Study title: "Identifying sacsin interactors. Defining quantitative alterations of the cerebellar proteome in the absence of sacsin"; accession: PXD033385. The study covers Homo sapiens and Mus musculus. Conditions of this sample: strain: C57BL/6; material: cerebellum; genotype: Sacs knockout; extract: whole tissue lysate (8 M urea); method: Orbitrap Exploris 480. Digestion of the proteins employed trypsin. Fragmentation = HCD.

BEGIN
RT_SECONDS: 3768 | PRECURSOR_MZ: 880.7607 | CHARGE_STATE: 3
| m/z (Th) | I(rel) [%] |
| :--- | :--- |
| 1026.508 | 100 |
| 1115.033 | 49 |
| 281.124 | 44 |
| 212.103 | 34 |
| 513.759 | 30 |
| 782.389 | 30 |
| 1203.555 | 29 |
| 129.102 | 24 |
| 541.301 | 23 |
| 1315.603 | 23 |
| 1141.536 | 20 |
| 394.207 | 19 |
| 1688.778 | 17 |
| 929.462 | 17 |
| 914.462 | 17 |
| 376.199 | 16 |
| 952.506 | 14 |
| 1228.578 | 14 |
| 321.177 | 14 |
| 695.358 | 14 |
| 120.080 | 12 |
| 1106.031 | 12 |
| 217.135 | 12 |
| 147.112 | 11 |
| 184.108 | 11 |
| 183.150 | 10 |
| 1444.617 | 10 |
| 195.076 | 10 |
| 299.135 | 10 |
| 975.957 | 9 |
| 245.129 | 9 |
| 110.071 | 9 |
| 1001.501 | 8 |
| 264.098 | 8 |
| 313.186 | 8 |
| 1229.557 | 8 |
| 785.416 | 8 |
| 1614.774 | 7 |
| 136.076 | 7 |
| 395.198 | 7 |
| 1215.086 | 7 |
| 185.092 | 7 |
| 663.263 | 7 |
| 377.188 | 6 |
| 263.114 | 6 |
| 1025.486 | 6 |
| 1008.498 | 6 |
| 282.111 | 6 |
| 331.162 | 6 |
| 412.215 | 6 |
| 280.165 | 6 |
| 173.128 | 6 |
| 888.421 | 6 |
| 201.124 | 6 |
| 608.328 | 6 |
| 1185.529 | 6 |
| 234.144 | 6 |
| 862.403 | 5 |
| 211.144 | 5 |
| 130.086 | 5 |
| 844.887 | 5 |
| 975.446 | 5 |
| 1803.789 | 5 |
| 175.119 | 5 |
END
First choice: NPSLPSKLDPFESSDPFSSSSISSK
Probability correct: 0.99
Elemental formula: C115H178N28O43; Bond coverage: 16 of 24; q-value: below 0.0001; From protein: Epidermal growth factor receptor substrate 15-like 1 (Eps15l1, Q60902); Stretches of unproven order: N1-P2, P5-L8, P10-E12, S20-I22
Fragment matches:
mz,ion
147.112,y1 +K
234.144,y2 +S
321.177,y3 +S
608.328,y6 +SSI
695.358,y7 +S
782.389,y8 +S
929.462,y9 +F
1026.508,y10 +P
513.759,y10 2+
1141.536,y11 +D
1228.578,y12 +S
1315.603,y13 +S
1688.778,y16 +PFE
844.887,y16 2+
1803.789,y17 +D
1115.033,y21 2+
1215.086,y23 2+ +SL
212.103,b2 +NP
299.135,b3 +S
412.215,b4 +L
952.506,b9
1614.774,b15
129.102,y1-H2O
130.086,y1-NH3
1008.498,y10-H2O
1106.031,y21-H2O 2+
195.076,b2-NH3
281.124,b3-H2O
282.111,b3-NH3
394.207,b4-H2O
395.198,b4-NH3
184.108,a2
173.128,int(SL-CO)
183.150,int(LP-CO)
185.092,int(PS)
201.124,int(SL)
211.144,int(LP)
217.135,int(PF-CO)
245.129,int(PF)
313.186,int(PSK)
541.301,int(PSKLD)
663.263,int(PFESSD)
120.080,immonium F